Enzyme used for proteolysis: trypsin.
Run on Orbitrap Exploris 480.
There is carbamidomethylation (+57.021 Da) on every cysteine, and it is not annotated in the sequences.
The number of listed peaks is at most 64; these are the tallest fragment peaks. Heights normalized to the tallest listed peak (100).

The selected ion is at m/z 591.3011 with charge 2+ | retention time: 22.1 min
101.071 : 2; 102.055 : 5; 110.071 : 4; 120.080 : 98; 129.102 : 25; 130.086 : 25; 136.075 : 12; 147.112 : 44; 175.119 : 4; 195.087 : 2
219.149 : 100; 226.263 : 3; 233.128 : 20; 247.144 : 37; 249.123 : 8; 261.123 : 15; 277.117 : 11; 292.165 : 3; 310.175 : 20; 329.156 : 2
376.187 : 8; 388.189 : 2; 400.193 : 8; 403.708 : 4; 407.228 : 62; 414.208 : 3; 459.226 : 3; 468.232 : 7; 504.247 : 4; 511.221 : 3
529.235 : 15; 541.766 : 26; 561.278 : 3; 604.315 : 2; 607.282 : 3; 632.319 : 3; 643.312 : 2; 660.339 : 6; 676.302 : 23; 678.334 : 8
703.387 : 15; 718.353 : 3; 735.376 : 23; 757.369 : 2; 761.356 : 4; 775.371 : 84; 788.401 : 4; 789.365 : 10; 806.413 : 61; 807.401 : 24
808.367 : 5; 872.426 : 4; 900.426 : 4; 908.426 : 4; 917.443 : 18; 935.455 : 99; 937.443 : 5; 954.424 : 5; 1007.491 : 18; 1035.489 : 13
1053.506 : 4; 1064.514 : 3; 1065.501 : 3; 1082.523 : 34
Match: VFEAGRDPYK [99%]
Modified residues: none | Elemental formula: C54H80N14O16 | Theoretical neutral mass: 1180.5877 Da | Error: -0.0 ppm | Share of listed intensity explained: 86% | Cleavages seen: 9 of 9 | Measured neutral mass: 1180.588 Da | Cleavage: one end was not made by the enzyme | Residues whose order the peaks leave open: none
Identified fragments:
219.149  a2
935.455  y8
120.080  immonium F
775.371  b7
407.228  y3
806.413  y7
147.112  y1
247.144  b2
1082.523  y9
541.766  y9++
129.102  y1-H2O
130.086  y1-NH3
735.376  y6
310.175  y2
233.128  int. PY-CO
1007.491  a9
917.443  y8-H2O
261.123  int. PY
1035.489  b9
136.075  immonium Y
277.117  int. FE
400.193  int. AGRD
249.123  int. FE-CO
376.187  b3
468.232  y8++
660.339  b6
102.055  immonium E
872.426  b8
788.401  y7-H2O
504.247  b5
403.708  y7++
1065.501  y9-NH3
459.226  y8-H2O++
414.208  int. EAGR
292.165  y2-H2O
718.353  y6-NH3
1064.514  y9-H2O
388.189  b7++
329.156  int. GRD
643.312  b6-NH3